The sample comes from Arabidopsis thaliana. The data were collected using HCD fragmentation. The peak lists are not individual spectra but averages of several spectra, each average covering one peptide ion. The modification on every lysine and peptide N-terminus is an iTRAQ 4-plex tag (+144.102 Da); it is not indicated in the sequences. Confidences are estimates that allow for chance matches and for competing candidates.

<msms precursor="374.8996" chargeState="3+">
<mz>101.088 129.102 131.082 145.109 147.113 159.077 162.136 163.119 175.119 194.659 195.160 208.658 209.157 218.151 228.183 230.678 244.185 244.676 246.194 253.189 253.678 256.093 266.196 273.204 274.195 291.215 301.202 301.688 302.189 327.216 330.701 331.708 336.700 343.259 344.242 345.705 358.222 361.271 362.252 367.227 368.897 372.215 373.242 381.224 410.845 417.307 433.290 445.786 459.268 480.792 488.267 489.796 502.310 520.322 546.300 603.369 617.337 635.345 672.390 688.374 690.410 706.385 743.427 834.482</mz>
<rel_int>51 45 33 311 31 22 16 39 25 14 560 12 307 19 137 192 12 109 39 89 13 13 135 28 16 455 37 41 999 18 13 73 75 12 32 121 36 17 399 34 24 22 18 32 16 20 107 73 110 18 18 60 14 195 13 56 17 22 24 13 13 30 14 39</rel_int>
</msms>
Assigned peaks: y1 +K = 291.215; y2 +A = 362.252; y3 +A = 433.290; y4 +S = 520.322; y5 +D = 635.345; y6 +A = 706.385; b1 +K = 417.307; b1++ = 209.157; b2++ +A = 244.676; b3 +D = 603.369; b3++ = 302.189; b4 +S = 690.410; b4++ = 345.705; b5++ +A = 381.224; y1-H2O = 273.204; y2-H2O = 344.242; y4-H2O = 502.310; y5-H2O = 617.337; y6-H2O = 688.374; b4-H2O = 672.390; b4-H2O++ = 336.700; b5-H2O = 743.427; b5-H2O++ = 372.215; p-H2O+++ = 368.897; int(SA-CO) = 131.082; int(SA) = 159.077; whole tag = 145.109
Rank 1: KADSAAK, high, 99%
Theoretical neutral mass: 1121.6770 Da
Bond coverage: 6 of 6
Protein: Small ribosomal subunit protein bS20c (RPS20, Q9ASV6)
Position in protein: 86-92
Organism: Arabidopsis thaliana